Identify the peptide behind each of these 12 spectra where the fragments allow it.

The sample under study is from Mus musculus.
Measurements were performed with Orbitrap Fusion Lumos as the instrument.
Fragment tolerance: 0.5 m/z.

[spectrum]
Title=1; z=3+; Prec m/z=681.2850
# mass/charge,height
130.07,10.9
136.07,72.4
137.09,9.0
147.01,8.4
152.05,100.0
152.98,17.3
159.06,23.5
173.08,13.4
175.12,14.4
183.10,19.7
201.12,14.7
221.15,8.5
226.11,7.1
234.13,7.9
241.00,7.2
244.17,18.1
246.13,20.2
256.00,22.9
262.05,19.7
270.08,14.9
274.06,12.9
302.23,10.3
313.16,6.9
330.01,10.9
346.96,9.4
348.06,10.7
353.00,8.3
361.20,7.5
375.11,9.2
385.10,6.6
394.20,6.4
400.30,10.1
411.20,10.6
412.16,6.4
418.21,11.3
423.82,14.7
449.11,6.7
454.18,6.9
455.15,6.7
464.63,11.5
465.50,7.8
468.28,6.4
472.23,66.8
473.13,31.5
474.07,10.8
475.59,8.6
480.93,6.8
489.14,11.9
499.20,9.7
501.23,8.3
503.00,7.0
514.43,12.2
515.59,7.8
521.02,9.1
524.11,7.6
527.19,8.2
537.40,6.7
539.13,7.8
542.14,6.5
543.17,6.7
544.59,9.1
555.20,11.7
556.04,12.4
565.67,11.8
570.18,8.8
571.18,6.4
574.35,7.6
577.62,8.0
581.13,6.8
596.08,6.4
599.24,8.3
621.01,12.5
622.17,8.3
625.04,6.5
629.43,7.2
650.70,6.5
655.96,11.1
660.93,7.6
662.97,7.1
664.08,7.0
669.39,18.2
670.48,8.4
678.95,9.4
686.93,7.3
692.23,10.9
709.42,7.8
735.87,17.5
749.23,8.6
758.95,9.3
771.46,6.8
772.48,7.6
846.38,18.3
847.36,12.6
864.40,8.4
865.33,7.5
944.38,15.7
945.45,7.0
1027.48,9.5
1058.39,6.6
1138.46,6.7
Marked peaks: 159.06: Imm-W | 173.08: a2 | 175.12: y1 | 183.10: b2-H2O | 201.12: b2 | 270.08: b3-H2O or y2-H2O | 423.82: y8-H3PO4^2+ | 454.18: y4-H2O | 472.23: y4 | 514.43: y9-H3PO4^2+ | 735.87: y13-H3PO4^2+ | 847.36: y7 | 944.38: y8 | 945.45: y8 13C | 1027.48: y9-H3PO4
Call: LSSWDQAET[+79.9663]PGHT[+79.9663]PSLR (favoured); or LSS[+79.9663]WDQAETPGHT[+79.9663]PSLR (outside chance)
These differ only in where the modification sits.

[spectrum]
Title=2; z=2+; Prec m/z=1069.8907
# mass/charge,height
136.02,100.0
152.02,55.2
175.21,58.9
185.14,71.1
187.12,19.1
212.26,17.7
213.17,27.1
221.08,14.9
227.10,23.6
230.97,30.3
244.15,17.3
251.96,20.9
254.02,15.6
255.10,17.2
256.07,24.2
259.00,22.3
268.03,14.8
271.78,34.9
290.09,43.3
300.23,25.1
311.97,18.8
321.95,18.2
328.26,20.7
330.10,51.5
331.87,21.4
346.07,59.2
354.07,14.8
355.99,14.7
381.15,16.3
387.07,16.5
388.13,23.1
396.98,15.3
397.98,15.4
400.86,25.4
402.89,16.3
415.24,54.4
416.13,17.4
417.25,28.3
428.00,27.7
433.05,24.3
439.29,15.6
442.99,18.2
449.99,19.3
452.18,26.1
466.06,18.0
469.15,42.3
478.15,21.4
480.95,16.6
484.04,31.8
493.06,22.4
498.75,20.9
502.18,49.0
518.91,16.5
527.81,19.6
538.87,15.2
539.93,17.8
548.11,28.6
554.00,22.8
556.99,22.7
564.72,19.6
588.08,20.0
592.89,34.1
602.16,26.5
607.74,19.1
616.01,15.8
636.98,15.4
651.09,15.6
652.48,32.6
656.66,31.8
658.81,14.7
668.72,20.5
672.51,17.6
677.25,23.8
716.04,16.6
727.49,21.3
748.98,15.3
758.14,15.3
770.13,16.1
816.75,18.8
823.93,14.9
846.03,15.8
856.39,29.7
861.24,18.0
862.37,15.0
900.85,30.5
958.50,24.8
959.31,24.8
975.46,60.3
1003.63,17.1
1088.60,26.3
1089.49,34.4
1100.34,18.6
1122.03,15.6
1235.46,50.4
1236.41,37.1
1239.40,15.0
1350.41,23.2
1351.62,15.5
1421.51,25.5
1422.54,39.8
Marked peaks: nothing assigned
Call: no reliable match

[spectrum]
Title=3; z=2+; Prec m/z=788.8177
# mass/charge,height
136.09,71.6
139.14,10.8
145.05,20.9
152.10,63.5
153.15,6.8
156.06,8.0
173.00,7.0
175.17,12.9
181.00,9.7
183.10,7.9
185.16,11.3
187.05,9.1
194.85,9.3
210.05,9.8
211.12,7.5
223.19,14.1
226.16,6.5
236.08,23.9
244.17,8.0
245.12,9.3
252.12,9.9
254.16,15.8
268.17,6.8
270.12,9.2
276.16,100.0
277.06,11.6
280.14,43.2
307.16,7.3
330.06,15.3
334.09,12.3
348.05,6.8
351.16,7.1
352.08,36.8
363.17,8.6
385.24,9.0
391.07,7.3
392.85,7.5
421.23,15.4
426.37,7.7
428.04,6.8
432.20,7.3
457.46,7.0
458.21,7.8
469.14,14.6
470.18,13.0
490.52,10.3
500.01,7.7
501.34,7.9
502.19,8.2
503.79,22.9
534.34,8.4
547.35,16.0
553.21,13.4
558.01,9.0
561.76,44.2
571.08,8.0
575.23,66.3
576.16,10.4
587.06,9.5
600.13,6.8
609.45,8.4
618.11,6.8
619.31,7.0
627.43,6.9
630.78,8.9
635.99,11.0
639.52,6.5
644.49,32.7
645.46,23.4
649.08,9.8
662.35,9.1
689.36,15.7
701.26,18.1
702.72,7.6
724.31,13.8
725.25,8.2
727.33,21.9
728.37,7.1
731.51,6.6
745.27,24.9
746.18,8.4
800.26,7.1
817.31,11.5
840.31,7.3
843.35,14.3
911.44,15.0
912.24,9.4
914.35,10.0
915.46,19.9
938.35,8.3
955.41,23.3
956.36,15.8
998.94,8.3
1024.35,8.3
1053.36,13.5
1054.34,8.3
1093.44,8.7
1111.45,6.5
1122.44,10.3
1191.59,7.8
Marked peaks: 145.05: a2 | 173.00: b2 | 175.17: y1 | 252.12: b3-H2O | 270.12: b3 | 276.16: y2 | 391.07: y3 | 426.37: b5-H3PO4 | 561.76: y10-H3PO4^2+ | 575.23: y5 | 576.16: y5 13C | 644.49: y6-H3PO4 | 702.72: y12^2+ | 724.31: y6-H2O | 725.25: y6-H2O 13C | 745.27: y7-H3PO4 | 746.18: y7-H3PO4 13C | 817.31: b8-H2O | 843.35: y7 | 938.35: y8-H2O | 955.41: y9-H3PO4 | 1053.36: y9 | 1054.34: y9 13C | 1122.44: y10-H3PO4
Call: TAPSS[+79.9663]PLTS[+79.9663]PSDTR (favoured); or TAPSS[+79.9663]PLT[+79.9663]SPSDTR (outside chance); or TAPS[+79.9663]SPLTS[+79.9663]PSDTR (outside chance)
These differ only in where the modification sits.

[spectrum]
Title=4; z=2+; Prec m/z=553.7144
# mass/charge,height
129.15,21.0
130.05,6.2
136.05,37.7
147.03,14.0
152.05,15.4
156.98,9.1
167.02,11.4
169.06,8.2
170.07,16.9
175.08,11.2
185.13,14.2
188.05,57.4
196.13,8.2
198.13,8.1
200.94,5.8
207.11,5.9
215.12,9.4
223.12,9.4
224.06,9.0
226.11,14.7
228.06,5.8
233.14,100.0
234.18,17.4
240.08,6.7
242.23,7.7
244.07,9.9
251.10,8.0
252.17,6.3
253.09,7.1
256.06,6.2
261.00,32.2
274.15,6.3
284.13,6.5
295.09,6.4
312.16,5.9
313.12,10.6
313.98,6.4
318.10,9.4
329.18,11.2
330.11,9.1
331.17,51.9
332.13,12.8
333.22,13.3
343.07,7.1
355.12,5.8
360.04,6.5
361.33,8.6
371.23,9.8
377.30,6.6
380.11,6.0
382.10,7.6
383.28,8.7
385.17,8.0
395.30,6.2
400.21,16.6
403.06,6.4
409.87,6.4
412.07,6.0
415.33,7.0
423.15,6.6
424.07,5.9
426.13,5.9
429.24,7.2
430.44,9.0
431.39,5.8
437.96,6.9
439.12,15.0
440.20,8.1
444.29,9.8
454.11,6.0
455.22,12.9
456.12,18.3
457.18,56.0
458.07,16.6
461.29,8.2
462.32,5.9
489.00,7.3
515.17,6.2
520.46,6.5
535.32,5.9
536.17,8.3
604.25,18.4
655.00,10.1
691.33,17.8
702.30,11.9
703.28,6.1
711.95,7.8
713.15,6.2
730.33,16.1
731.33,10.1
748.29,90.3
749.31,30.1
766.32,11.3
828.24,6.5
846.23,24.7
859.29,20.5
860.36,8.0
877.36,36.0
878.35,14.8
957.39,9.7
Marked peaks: 129.15: y1-H2O | 147.03: y1 | 233.14: a2 | 261.00: b2 | 313.12: y3-H2O | 318.10: b3 | 331.17: y3 | 400.21: y4-H3PO4 | 457.18: y5-H3PO4 | 458.07: y5-H3PO4 13C | 604.25: y6-H3PO4 | 691.33: y7-H3PO4 | 702.30: y6 | 703.28: y6 13C | 748.29: y8-H3PO4 | 749.31: y8-H3PO4 13C | 828.24: y8-H2O | 846.23: y8 | 877.36: y9-H3PO4 | 878.35: y9-H3PO4 13C
Call: MEGSFGS[+79.9663]PSK (secure)
Residues whose order the peaks leave open: M1-E2, F5-S7, P8-S9

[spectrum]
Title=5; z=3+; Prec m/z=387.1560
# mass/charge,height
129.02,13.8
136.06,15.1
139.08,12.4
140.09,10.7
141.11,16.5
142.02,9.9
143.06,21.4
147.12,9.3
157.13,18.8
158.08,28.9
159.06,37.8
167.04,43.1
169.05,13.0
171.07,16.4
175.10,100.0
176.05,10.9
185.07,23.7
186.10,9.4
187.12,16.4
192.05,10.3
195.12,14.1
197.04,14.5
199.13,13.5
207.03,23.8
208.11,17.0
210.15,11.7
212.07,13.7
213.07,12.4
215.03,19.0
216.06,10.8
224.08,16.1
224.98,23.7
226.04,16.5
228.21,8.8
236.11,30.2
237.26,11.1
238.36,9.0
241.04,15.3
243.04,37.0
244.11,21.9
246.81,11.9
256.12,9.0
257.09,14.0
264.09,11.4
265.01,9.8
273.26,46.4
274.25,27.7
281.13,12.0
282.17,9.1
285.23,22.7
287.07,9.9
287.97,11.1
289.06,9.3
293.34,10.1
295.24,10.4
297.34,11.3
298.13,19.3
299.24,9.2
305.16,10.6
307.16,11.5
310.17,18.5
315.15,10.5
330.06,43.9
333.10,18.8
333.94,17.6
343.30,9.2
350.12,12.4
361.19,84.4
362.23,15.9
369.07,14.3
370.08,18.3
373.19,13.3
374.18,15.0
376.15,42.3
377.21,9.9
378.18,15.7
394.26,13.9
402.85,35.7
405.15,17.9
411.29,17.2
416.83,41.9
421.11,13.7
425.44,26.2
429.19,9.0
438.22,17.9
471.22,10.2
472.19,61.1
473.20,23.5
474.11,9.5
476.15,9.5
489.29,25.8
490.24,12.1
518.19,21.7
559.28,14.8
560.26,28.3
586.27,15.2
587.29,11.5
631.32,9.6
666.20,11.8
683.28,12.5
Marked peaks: 143.06: b2 | 175.10: y1 | 212.07: b3-H3PO4 | 361.19: y3 | 362.23: y3 13C | 472.19: y4-NH3 | 473.20: y4-NH3 13C | 476.15: b5-H3PO4 | 489.29: y4 | 586.27: y5
Call: AAS[+79.9663]PS[+79.9663]PQSVR (secure)
Residues whose order the peaks leave open: S3-S5, S8-V9

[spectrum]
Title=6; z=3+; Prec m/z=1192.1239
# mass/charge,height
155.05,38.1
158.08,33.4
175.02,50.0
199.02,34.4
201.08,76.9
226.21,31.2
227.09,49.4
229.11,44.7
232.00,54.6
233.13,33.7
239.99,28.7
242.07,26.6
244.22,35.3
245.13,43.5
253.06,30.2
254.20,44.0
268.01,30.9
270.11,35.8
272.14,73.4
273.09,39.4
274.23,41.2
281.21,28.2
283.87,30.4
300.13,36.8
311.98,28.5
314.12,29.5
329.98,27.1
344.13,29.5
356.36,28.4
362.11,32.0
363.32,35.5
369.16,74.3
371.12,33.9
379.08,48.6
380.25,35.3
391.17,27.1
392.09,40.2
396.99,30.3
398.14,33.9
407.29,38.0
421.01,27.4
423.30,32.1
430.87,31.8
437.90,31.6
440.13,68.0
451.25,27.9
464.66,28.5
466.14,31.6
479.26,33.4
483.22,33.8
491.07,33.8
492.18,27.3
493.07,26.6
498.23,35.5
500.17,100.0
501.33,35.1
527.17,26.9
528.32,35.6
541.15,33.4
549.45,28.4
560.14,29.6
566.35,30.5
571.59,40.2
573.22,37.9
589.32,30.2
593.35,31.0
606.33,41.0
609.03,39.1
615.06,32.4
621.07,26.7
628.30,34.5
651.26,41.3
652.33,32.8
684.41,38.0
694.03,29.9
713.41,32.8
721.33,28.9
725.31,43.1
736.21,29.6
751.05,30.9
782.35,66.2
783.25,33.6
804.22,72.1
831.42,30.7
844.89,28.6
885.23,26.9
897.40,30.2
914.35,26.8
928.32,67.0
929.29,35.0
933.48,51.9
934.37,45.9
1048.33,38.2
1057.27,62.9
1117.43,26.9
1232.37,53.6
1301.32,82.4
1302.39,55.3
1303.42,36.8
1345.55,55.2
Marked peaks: 175.02: y1 | 232.00: y2 | 369.16: b3 | 379.08: y3 | 407.29: b7^2+ | 464.66: b8^2+ | 492.18: y4 | 527.17: a5 | 606.33: y6 | 651.26: b11^2+ | 885.23: y8-NH3 | 928.32: b8 | 929.29: b8 13C | 1048.33: y10-H3PO4 | 1057.27: b9 | 1301.32: b11 | 1302.39: b11 13C
Call: RPDGEEEDEEDIDLFEDIDS[+79.9663]DES[+79.9663]EGGLFGR (secure)
Residues whose order the peaks leave open: R1-D3, G4-E7, E10-D11, I12-E24

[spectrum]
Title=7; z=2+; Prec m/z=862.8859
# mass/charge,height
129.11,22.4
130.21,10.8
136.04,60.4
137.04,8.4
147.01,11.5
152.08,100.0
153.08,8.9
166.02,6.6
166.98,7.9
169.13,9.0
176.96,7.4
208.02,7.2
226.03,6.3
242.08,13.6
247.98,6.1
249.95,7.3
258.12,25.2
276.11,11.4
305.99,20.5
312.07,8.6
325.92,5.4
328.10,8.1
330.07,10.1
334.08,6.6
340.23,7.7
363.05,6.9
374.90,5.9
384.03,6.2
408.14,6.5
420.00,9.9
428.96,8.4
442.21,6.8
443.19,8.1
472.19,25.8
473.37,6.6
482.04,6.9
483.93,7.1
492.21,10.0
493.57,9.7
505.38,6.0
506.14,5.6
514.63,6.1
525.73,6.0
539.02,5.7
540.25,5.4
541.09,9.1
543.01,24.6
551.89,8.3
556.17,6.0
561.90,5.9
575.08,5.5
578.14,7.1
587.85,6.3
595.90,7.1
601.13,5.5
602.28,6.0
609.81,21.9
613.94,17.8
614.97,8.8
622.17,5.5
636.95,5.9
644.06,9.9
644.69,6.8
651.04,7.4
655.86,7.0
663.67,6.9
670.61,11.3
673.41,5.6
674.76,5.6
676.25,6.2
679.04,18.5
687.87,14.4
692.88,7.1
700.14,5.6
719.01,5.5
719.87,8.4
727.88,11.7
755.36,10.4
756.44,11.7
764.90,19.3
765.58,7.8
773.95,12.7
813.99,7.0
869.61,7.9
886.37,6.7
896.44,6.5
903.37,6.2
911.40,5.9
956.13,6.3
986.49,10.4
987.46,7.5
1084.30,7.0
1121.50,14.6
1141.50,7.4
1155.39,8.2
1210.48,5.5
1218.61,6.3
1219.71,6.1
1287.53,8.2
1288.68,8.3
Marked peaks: 129.11: y1-H2O | 147.01: y1 | 242.08: b3-H3PO4 | 258.12: y2-H2O | 276.11: y2 | 312.07: a3 | 420.00: b4-NH3 | 472.19: y4 | 473.37: y4 13C | 578.14: b11-H3PO4^2+ | 727.88: y13-H3PO4^2+ | 755.36: y7 | 911.40: y8 | 1084.30: b10-H3PO4 | 1121.50: y10 | 1155.39: b11-H3PO4 | 1287.53: y12-H3PO4 | 1288.68: y11
Call: TAS[+79.9663]PS[+79.9663]PLRPDAPVEK (favoured); or T[+79.9663]ASPS[+79.9663]PLRPDAPVEK (outside chance)
These differ only in where the modification sits.

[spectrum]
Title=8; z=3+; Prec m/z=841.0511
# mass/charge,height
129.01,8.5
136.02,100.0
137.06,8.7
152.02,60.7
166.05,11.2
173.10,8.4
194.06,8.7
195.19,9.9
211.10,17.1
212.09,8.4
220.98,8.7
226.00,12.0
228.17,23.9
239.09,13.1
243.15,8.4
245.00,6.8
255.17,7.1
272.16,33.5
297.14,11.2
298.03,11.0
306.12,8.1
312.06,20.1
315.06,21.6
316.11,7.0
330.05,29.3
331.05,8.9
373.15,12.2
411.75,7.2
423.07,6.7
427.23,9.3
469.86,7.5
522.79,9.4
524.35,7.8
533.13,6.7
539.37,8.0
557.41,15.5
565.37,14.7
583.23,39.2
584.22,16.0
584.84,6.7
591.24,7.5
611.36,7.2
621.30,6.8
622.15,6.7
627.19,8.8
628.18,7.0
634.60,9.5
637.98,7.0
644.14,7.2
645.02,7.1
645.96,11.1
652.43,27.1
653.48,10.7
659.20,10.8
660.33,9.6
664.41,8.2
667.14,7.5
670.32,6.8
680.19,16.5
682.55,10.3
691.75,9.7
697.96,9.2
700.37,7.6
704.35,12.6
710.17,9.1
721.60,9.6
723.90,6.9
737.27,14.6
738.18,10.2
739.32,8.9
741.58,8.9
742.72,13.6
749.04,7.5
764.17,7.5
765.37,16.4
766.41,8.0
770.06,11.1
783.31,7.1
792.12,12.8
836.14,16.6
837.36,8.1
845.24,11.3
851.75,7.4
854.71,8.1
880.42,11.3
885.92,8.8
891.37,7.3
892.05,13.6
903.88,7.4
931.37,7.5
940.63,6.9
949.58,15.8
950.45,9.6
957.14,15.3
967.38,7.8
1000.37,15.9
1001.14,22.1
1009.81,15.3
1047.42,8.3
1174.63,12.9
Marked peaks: 211.10: b2-NH3 | 228.17: b2 | 255.17: y2-NH3 | 272.16: y2 | 297.14: b3-H3PO4 | 373.15: y3 | 427.23: b8-H3PO4^2+ | 539.37: b5-H3PO4 | 565.37: y5-H2O | 583.23: y5 | 584.22: y5 13C | 645.96: y11^2+ | 652.43: y6-H3PO4 | 653.48: y6-H3PO4 13C | 765.37: y7-H3PO4 or y19^3+ | 880.42: y8-H3PO4 | 967.38: y9-H3PO4 | 1047.42: b9-NH3 or y9-H2O
Call: VQS[+79.9663]LEGEKLS[+79.9663]PKSDIS[+79.9663]PLTPR (uncertain); or VQSLEGEKLS[+79.9663]PKS[+79.9663]DIS[+79.9663]PLTPR (outside chance); or VQS[+79.9663]LEGEKLS[+79.9663]PKS[+79.9663]DISPLTPR (outside chance)
These differ only in where the modification sits.

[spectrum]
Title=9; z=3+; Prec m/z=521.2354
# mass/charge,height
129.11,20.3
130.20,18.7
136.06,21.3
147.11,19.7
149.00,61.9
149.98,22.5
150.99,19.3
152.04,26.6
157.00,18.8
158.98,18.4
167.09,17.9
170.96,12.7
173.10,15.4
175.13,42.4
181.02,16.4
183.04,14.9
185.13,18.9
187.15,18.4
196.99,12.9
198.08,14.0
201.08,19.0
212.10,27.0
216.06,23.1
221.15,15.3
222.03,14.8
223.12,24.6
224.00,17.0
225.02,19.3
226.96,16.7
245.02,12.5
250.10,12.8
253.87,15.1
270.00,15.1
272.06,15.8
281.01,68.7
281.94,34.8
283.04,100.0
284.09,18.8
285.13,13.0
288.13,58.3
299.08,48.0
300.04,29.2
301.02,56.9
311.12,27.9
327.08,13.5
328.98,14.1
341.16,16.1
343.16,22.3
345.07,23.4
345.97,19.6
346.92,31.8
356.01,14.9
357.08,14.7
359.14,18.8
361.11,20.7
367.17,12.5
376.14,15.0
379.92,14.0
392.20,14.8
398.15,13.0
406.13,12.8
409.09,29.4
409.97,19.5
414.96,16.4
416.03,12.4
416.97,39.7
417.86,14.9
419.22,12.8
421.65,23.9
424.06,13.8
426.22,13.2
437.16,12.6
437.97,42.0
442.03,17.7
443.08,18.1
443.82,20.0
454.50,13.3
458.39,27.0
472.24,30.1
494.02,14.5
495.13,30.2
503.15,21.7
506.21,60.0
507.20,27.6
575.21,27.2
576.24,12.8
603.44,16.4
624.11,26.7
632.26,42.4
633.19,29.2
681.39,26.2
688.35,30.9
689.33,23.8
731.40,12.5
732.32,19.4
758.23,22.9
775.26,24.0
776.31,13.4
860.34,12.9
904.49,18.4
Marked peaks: nothing assigned
Call: unidentified

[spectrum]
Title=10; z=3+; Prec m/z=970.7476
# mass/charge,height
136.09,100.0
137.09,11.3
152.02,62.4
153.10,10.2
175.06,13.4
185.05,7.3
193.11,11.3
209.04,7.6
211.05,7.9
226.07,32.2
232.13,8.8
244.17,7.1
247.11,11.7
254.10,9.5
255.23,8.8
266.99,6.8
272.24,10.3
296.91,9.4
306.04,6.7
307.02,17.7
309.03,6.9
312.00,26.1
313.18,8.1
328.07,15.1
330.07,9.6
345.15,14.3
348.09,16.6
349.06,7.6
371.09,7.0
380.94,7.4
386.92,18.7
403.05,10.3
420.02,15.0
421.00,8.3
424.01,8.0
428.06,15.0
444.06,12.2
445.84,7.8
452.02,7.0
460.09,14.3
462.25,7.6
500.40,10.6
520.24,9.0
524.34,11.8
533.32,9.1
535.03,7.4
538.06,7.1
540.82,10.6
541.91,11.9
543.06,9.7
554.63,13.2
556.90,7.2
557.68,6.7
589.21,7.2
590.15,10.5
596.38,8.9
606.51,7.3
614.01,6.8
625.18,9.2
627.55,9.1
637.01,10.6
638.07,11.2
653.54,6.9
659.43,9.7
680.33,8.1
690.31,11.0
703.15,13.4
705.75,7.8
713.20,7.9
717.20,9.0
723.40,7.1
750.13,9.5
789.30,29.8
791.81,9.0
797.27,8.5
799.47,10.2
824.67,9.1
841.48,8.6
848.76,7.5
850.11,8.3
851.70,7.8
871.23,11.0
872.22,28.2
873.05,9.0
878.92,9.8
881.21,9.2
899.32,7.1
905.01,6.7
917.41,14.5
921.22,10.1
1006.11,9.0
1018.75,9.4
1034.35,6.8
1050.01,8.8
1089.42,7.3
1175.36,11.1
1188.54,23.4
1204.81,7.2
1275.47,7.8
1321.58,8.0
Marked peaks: nothing assigned
Call: not identified

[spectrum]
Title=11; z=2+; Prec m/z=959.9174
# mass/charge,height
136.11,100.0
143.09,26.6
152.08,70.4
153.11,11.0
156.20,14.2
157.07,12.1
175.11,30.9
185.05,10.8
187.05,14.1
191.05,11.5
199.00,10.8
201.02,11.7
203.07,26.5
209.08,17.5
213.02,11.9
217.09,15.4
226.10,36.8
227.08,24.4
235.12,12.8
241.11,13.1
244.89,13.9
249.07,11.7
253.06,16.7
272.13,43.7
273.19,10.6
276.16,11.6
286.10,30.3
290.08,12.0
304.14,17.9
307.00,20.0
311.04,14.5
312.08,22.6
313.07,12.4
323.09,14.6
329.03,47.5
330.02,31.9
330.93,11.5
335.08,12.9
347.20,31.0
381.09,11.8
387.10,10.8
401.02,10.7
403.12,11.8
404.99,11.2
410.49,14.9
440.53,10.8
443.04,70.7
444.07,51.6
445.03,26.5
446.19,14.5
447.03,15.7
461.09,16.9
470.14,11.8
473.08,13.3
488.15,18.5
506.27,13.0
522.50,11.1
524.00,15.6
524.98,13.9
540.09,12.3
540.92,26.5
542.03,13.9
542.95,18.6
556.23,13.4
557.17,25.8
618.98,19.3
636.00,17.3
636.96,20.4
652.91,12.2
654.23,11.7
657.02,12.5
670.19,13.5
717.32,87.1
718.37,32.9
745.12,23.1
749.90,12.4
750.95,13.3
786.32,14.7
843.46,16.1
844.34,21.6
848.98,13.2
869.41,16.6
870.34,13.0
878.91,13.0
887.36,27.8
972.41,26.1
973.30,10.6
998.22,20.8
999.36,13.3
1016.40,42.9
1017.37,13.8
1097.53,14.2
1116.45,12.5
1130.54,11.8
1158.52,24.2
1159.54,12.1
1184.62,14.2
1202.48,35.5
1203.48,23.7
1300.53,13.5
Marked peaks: 175.11: y1 or a2 | 185.05: b2-H2O | 203.07: b2 | 272.13: b3-H2O | 276.16: y2 | 290.08: b3 | 347.20: y3 | 387.10: b4-H2O | 404.99: b4 | 488.15: b5-H2O | 506.27: b5 | 717.32: y7 | 718.37: y7 13C | 786.32: y8-H3PO4 | 887.36: y9-H3PO4 | 1016.40: y10-H3PO4 | 1017.37: y10-H3PO4 13C | 1202.48: b11 | 1203.48: b11 13C | 1300.53: y12
Call: SDSDTLSVETS[+79.9663]PSSVATR (probable)
Residues whose order the peaks leave open: S1-D2, S7-S11, P12-V15, T17-R18

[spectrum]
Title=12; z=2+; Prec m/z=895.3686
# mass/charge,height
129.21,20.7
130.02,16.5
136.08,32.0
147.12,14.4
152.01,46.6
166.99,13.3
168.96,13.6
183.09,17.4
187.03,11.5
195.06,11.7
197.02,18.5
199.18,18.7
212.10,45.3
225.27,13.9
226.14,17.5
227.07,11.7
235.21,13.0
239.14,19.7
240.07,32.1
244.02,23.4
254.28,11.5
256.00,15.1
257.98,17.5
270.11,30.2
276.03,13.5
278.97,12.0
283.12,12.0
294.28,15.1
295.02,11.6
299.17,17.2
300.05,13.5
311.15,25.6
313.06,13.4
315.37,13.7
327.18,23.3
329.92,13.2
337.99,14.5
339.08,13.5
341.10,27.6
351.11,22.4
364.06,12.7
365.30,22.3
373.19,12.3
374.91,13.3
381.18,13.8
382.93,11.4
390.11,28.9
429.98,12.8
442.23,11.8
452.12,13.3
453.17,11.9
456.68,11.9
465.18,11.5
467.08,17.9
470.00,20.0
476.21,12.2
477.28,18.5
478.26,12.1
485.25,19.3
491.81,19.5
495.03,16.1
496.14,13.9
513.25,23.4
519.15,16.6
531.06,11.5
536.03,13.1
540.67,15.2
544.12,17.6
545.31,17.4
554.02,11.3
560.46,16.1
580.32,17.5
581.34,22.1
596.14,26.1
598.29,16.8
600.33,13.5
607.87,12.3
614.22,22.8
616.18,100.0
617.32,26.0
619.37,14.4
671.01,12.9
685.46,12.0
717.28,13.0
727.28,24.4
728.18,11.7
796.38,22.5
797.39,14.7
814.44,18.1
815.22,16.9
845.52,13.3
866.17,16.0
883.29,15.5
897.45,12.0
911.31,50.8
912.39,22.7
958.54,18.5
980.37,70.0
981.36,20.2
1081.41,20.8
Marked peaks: 147.12: y1 | 197.02: a2 | 240.07: b3-H3PO4 | 276.03: y2 | 327.18: b4-H3PO4 | 337.99: b3 | 390.11: y3 | 513.25: b6-H3PO4 | 519.15: y4 | 614.22: b7-H3PO4 | 616.18: y5 | 617.32: y5 13C | 717.28: y6 | 814.44: y7 | 980.37: y9-H3PO4
Call: GS[+79.9663]LSSVTPS[+79.9663]PTPENEK (favoured); or GSLSSVT[+79.9663]PS[+79.9663]PTPENEK (outside chance)
These differ only in where the modification sits.